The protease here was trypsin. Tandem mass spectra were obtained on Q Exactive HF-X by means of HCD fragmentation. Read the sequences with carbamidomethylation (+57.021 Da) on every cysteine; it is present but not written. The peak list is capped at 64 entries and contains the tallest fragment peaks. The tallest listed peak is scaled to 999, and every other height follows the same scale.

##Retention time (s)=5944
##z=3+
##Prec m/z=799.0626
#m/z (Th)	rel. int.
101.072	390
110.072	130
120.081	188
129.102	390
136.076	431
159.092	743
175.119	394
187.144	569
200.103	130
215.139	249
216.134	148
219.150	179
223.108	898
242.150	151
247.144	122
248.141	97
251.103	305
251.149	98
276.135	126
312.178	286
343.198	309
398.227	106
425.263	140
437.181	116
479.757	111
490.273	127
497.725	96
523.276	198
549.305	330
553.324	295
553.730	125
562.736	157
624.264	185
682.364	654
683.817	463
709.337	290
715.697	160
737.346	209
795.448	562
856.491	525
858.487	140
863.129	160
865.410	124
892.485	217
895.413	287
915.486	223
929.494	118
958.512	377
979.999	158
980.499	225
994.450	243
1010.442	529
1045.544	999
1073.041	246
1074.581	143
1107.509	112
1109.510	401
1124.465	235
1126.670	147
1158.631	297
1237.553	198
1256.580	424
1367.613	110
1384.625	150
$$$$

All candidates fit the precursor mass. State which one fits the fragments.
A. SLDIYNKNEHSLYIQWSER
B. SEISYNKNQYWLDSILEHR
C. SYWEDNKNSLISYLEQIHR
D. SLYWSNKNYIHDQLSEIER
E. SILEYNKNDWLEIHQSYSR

It's C: SYWEDNKNSLISYLEQIHR. The counts of b and y ions that match are 1 for A, 2 for B, 20 for C, 1 for D and 1 for E.

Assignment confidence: high, 99%
Explained peaks: Q immonium 101.07, H immonium 110.07, Y immonium 136.08, W immonium 159.09, y1 175.12, a2 223.11, int(QI) 242.15, b2 251.10, int(IH) 251.15, y2 312.18, y6++ 398.23, y3 425.26, b3 437.18, y7++ 479.76, y8++ 523.28, y4 553.32, b9-H2O++ 553.73, b9++ 562.74, y5 682.36, y17+++ 715.70, y6 795.45, y15++ 915.49, y7 958.51, y16++ 980.00, y16++ M+1 980.50, y8 1045.54, y17++ 1073.04, b9 1124.47, y9 1158.63, b10 1237.55
Apparently also in the isolation window: TIQFVDWCPTGFK (2+, m/z 799.89): b2 215.14, b3 343.20, y5 549.31, y6 709.34, y7 895.41, y8 1010.44, y9 1109.51, y10 1256.58